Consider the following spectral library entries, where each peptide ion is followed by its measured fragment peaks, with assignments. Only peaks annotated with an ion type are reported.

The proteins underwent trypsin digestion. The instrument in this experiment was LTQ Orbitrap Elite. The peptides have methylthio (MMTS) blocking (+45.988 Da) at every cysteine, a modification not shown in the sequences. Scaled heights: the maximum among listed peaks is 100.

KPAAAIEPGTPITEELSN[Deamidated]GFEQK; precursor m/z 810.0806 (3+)
(147.11,6) [y1]
(183.15,19) [internal PI-CO]
(203.10,4) [internal TE-CO]
(211.14,11) [internal PI]
(231.10,11) [internal TE]
(275.17,11) [y2]
(294.18,10) [internal TPI-H2O]
(312.19,11) [internal TPI]
(360.14,12) [internal TEE]
(386.20,7) [y3-H2O]
(404.21,9) [y3]
(424.25,4) [internal PAAAI]
(439.26,6) [b5]
(441.23,5) [internal PITE]
(459.76,9) [b10-H2O^2]
(466.27,5) [internal PGTPI]
(468.76,12) [b10^2]
(508.28,17) [b11-H2O^2]
(517.29,15) [b11^2]
(564.83,6) [b12-H2O^2]
(570.28,11) [internal PITEE]
(573.82,8) [b12^2]
(608.30,26) [y5]
(615.35,12) [b13-H2O^2]
(624.35,14) [b13^2]
(679.87,17) [b14-H2O^2]
(681.39,56) [b7]
(688.88,11) [b14^2]
(723.33,26) [y6]
(737.86,17) [y13-H2O^2]
(744.39,11) [b15-H2O^2]
(746.86,57) [y13^2]
(753.40,20) [b15^2]
(804.08,6) [p-H2O^3]
(835.47,13) [b9]
(865.42,4) [y16-H2O^2]
(874.42,10) [y16^2]
(918.51,23) [b10-H2O]
(923.45,45) [y8]
(936.52,100) [b10]
(1034.47,6) [y9-H2O]
(1052.49,33) [y9]
(1146.66,26) [b12]
(1163.51,4) [y10-H2O]
(1181.53,29) [y10]
(1247.71,5) [b13]
(1264.57,7) [y11-H2O]
(1282.58,56) [y11]
(1376.73,4) [b14]
(1395.67,9) [y12]
(1492.72,18) [y13]
Certainty: 99%

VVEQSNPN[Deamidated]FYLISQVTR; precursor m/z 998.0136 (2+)
(171.15,7) [a2]
(175.12,2) [y1]
(199.14,9) [b2]
(202.08,1) [internal SN]
(216.10,2) [internal QS]
(240.10,6) [internal EQ-H2O]
(258.11,8) [internal EQ]
(276.17,4) [y2]
(328.18,6) [b3]
(330.14,2) [internal QSN]
(357.18,4) [internal VEQ]
(375.23,4) [y3]
(444.21,1) [internal VEQS]
(456.24,7) [b4]
(459.18,2) [internal EQSN]
(503.29,2) [y4]
(523.22,2) [internal PN[Deamidated]FY]
(525.26,4) [b5-H2O]
(543.28,6) [b5]
(590.32,18) [y5]
(639.31,7) [b6-H2O]
(657.32,7) [b6]
(669.86,15) [y11^2]
(703.41,9) [y6]
(749.39,2) [internal PN[Deamidated]FYLI]
(816.49,9) [y7]
(825.42,3) [y14-H2O^2]
(890.44,2) [y15-NH3^2]
(979.56,15) [y8]
(989.51,3) [p-NH3^2]
(1126.62,11) [y9]
(1241.65,12) [y10]
(1320.69,3) [y11-H2O]
(1338.71,100) [y11]
(1452.75,14) [y12]
(1521.78,2) [y13-H2O]
(1539.78,19) [y13]
(1667.84,3) [y14]
(1796.88,2) [y15]
Certainty: 99%